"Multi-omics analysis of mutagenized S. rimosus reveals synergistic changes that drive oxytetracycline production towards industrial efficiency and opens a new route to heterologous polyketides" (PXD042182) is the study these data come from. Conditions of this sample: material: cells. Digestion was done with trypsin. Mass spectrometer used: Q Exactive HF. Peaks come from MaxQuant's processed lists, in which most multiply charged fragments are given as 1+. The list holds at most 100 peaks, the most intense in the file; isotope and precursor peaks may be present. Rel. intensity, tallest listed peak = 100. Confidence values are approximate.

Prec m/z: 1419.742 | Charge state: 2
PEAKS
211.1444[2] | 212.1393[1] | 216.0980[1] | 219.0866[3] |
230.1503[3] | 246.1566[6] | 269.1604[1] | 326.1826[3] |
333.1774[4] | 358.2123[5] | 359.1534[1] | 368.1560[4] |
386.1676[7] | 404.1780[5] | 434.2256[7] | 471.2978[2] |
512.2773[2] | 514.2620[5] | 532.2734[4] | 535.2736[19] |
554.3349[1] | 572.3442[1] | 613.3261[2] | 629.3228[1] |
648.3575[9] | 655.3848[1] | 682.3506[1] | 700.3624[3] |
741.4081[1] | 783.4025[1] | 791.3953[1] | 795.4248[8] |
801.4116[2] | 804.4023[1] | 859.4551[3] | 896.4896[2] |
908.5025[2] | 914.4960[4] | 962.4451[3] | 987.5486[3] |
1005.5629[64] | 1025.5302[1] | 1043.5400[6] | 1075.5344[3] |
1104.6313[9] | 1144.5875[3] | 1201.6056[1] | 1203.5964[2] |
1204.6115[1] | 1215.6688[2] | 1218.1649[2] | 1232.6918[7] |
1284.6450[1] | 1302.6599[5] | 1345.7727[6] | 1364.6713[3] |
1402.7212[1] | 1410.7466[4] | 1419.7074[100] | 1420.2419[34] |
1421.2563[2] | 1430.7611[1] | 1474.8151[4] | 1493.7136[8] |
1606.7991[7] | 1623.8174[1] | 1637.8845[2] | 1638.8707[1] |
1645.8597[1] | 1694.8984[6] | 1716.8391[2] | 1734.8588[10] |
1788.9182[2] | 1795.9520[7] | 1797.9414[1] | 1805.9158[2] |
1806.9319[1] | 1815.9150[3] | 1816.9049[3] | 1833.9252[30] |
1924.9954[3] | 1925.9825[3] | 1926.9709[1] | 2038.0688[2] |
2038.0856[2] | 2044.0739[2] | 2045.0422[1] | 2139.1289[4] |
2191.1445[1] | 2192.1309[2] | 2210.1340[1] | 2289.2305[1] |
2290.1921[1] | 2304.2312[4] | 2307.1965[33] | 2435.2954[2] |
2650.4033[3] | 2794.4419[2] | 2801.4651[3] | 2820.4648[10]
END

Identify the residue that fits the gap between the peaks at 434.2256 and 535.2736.
The interval measures 101.0480 and matches threonine (T), residue mass 101.0477.

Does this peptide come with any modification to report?
No, there is none to report.

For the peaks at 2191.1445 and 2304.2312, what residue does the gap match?
A residue mass of 113.0841, that of leucine or isoleucine (L/I), matches the observed gap of 113.0867.

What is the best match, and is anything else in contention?
STGGTKPATLETGYEIQVPLFITTGEK (confidence 0.99)

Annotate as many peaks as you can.
ion	m/z
y9	1005.5629
y21	2307.1965
b18	1833.9252
y5	535.2736
b17	1734.8588
y6	648.3575
y10	1104.6313
y7	795.4248
b15	1493.7136
y16	1795.9520
y11	1232.6918
y4	434.2256
b16	1606.7991
b5-H2O	386.1676
y15	1694.8984
y12	1345.7727
b11	1043.5400
b6-H2O	514.2620
b5	404.1780
int PLF	358.2123
y13	1474.8151
b6	532.2734
b10	914.4960
y3	333.1774
y19	2139.1289
precursor-H2O++	1410.7466
b22	2304.2312
b14	1364.6713
b12	1144.5875
y17	1924.9954
y25	2650.4033
int TK	230.1503
b8	700.3624
b18-H2O iso1	1816.9049
y17 iso1	1925.9825
y9-H2O	987.5486
b18-H2O	1815.9150
y18	2038.0688
b9	801.4116
y22	2435.2954
y11-NH3	1215.6688
int PLFI	471.2978
int PL	211.1444
y22++	1218.1649
b10-H2O	896.4896
b17-H2O	1716.8391
b20	2044.0739
y8	908.5025
b21 iso1	2192.1309
y14	1637.8845
int TK-H2O	212.1393
b13	1201.6056
y21-NH3	2290.1921
b21	2191.1445
b9-H2O	783.4025
int PLFIT	572.3442
b11-H2O	1025.5302
y17 iso2	1926.9709
int TGG	216.0980
b8-H2O	682.3506
b7	629.3228

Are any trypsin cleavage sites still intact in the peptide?
Zero missed sites.

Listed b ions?
b5, b6, b7, b8, b9, b10, b11, b12, b13, b14, b15, b16, b17, b18, b20, b21 and b22.

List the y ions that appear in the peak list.
y3, y4, y5, y6, y7, y8, y9, y10, y11, y12, y13, y14, y15, y16, y17, y18, y19, y21, y22 and y25.

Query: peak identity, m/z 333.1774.
m/z 333.1774, ion y3, the last 3 residues (GEK), charge 1+.